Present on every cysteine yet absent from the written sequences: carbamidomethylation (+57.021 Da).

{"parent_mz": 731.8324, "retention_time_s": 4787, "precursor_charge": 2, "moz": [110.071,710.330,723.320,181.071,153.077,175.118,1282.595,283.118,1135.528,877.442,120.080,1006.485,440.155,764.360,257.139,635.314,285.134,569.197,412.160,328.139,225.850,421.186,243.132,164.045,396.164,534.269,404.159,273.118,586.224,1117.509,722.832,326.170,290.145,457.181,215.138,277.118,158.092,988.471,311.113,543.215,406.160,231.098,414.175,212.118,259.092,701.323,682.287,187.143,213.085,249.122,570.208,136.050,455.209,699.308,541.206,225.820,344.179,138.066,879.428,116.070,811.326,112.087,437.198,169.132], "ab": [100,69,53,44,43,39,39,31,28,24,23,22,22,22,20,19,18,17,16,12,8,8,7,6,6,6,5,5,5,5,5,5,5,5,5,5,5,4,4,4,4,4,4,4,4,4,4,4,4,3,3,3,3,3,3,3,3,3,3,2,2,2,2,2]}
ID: [Carbamyl]-HFEELETIMDR
Probability correct: 0.90
Modified residues: carbamylation on the N-terminus
Precursor mass error: -3.8 ppm
Bonds covered: 10 of 10
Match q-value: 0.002
Order not shown by the fragments: none
Peak assignments: y1 175.118, y2 290.145, y3 421.186, y4 534.269, y5 635.314, y6 764.360, y7 877.442, y8 1006.485, y9 1135.528, y10 1282.595, b1 181.071, b2 328.139, b3 457.181, b4 586.224, b5 699.308, y1-NH3 158.092, y2-NH3 273.118, y3-NH3 404.159, y8-H2O 988.471, y9-H2O 1117.509, a1 153.077, parent-H2O^2+ 722.832, parent-NH3^2+ 723.320, int(TI-CO) 187.143, int(ET-H2O) 213.085, int(TI) 215.138, int(ET) 231.098, int(EL) 243.132, int(FE-CO) 249.122, int(EE) 259.092, int(FE) 277.118, int(LET-H2O) 326.170, int(LET) 344.179, int(FEE) 406.160, imm(H) 110.071, imm(R-NH3) 112.087, imm(F) 120.080

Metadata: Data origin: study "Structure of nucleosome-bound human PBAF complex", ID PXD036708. The sample analysed here came from Homo sapiens. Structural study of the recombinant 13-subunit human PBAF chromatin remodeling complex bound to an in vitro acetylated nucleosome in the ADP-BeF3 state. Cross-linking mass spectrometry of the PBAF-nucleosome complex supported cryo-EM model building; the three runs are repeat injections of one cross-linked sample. Sample details: strain: Expi293F; material: purified recombinant PBAF complex bound to acetylated nucleosome; treatment: DSS cross-linking with ADP-BeF3. Protease used: trypsin. Mass spectrometer Q Exactive, fragmentation HCD.